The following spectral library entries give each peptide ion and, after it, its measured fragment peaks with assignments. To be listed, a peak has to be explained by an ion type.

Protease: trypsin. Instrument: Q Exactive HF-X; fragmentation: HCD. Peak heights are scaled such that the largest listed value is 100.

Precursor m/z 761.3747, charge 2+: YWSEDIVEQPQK
1172.60 , 100 = y10
322.16 , 90 = a2
372.23 , 79 = y3
136.08 , 62 = immonium Y
350.15 , 58 = b2
728.40 , 33 = y6
629.33 , 25 = y5
956.52 , 21 = y8
159.09 , 18 = immonium W
1085.56 , 16 = y9
500.29 , 16 = y4
841.49 , 16 = y7
226.12 , 16 = int QP
483.27 , 15 = y4-NH3
147.12 , 13 = y1
482.28 , 13 = y4-H2O
Match confidence: 99%